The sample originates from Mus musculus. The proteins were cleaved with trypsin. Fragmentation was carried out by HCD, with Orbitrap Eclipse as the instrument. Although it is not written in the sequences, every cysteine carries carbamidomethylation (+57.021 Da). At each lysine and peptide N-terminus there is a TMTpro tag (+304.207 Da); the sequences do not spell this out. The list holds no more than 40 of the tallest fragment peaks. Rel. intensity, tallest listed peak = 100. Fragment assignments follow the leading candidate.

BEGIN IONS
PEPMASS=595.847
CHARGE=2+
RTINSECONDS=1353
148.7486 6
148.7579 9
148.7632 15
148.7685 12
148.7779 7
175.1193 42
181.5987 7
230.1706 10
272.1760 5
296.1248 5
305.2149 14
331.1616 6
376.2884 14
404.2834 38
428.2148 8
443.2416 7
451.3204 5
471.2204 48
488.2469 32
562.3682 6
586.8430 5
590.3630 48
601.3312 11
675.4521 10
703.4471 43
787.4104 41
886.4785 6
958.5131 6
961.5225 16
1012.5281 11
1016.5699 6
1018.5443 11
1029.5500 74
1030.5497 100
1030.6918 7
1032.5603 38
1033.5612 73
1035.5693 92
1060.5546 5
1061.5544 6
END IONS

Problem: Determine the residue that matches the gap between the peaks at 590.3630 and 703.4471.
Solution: The spacing comes out at 113.0841. That corresponds to leucine or isoleucine (L/I), residue mass 113.0841.

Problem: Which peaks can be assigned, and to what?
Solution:
175.1193  y1 +R
488.2469  y4 +PSE
601.3312  y5 +I
787.4104  y6 +W
404.2834  b1 +V
590.3630  b2 +W
703.4471  b3 +I
1016.5699  b6 +PSE
471.2204  y4-NH3
376.2884  a1
562.3682  a2
675.4521  a3
586.8430  parent-H2O²⁺
305.2149  tag ion

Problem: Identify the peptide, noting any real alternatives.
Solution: VWIPSER
Confidence in the match: 90%

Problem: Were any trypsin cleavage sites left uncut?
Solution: Missed cleavages: none.

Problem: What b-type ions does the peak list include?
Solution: b1, b2, b3 and b6.

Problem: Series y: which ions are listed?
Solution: y1, y4, y5 and y6.

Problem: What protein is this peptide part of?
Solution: Myosin-10 (Myh10, Q61879), residues 36 to 42.